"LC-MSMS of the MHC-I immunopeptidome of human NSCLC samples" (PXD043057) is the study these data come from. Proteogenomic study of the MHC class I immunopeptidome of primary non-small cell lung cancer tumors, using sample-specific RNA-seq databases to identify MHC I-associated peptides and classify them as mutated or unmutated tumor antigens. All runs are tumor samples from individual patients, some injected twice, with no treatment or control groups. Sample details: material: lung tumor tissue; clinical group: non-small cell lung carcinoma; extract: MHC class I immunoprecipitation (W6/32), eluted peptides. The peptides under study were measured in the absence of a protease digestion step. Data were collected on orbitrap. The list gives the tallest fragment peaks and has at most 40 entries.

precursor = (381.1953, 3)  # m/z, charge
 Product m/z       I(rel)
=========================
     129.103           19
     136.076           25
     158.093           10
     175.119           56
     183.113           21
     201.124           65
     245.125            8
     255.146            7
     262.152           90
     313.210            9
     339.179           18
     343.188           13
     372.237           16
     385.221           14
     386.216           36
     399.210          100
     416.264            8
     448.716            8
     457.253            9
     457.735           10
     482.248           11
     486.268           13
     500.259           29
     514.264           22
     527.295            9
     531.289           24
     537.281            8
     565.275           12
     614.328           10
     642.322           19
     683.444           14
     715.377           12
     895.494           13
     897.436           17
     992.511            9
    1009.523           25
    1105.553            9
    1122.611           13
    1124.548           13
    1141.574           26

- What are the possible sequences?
  * DLREQTHSR (0.99)

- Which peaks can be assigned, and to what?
  158.093 → y(1)-NH3
175.119 → y(1)
201.124 → a(2)
245.125 → y(2)-NH3
262.152 → y(2)
385.221 → b(3)
399.210 → y(3)
482.248 → y(4)-H2O
486.268 → a(4)
500.259 → y(4)
514.264 → b(4)
527.295 → int. LREQ
614.328 → a(5)
642.322 → b(5)
1009.523 → y(8)-NH3
1141.574 → precursor

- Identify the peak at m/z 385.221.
  You are looking at b(3) at m/z 385.221, which corresponds to the first 3 residues (DLR), charge 1+.

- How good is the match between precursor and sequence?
  With a calculated m/z of 381.1951, the error comes to +0.4 ppm.

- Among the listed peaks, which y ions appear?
  y1, y2, y3 and y4.